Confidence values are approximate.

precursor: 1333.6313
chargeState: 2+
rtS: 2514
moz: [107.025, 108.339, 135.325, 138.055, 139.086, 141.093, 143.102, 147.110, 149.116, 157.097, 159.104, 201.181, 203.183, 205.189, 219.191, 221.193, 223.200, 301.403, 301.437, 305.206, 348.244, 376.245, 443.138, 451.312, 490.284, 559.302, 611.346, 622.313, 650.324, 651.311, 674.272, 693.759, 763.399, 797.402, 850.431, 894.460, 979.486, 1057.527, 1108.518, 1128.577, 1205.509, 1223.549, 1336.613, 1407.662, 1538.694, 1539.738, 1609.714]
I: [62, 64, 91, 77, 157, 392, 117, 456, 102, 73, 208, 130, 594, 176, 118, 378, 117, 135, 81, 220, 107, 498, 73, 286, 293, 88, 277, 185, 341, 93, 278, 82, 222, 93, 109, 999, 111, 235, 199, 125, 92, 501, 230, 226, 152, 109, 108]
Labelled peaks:
451.312  y1
611.346  y2
797.402  y4
894.460  y5
1057.527  y6
1128.577  y7
376.245  b1
490.284  b2
650.324  b3
763.399  b4
850.431  b5
979.486  b6
1108.518  b7
1223.549  b8
1336.613  b9
1407.662  b10
1538.694  b11
1609.714  b12
1205.509  b8-H2O
622.313  a3
Likeliest peptide: [iTRAQ8plex]-ANC[Carbamidomethyl]LSEEDIAMAYPGEC[Carbamidomethyl]K[iTRAQ8plex]
Estimated confidence: high
Modifications: an iTRAQ 8-plex tag on the N-terminus, carbamidomethylation on C3, carbamidomethylation on C17 and an iTRAQ 8-plex tag on K18
Error: -6.3 ppm
Matched intensity: 54%
Bonds covered: 16 of 17
Source protein: Kazal-type serine proteinase inhibitor 2 (C7M84_018493, A0A423SHI2)
Location: 146-163
Protein's organism: Penaeus vannamei
Order not shown by the fragments: G15-E16

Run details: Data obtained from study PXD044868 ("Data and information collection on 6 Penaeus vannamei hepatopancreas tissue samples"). The biological source of the sample is Penaeus vannamei. Hepatopancreas protein extraction, iTRAQ labelling of pooled subgroups (3 per group), LC-MS/MS on a Q Exactive HF. Sample details: material: hepatopancreas; treatment: white spot syndrome virus infection; time: 12 h post infection. The peptides result from digestion with trypsin. Mass spectrometer used: Q Exactive HF.